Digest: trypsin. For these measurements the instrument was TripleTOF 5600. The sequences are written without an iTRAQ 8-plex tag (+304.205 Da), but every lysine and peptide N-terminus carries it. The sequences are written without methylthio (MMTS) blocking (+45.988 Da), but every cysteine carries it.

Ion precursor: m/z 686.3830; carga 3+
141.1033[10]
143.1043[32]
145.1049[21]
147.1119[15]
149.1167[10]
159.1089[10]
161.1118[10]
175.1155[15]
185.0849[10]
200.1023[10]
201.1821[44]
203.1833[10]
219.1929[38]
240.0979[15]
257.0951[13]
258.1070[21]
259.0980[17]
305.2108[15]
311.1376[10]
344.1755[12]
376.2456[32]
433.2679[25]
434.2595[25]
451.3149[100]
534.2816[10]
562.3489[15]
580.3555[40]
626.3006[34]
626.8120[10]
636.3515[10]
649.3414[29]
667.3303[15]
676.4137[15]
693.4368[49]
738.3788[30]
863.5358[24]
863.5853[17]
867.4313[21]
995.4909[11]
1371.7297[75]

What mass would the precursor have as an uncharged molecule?
Taking the proton mass 1.00728 off the m/z and then multiplying by 3 gives 2056.127 Da.

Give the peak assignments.
451.3149: y1
693.4368: y3
580.3555: y2
376.2456: b1
738.3788: b5
433.2679: b2
863.5358: y5
258.1070: internal EQ
867.4313: b6
562.3489: y2-H2O
240.0979: internal EQ-H2O
305.2108: intact tag
667.3303: b4
676.4137: y3-NH3
995.4909: b7
200.1023: internal QA

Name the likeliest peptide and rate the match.
AGM(ox)SAEQAQGLLEK - probable

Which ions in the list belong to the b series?
b1, b2, b4, b5, b6 and b7.

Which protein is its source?
Glutathione S-transferase kappa 1 (GSTK1, Q9Y2Q3), residues 145 to 158.

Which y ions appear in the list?
y1, y2, y3 and y5.

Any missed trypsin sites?
The peptide contains none.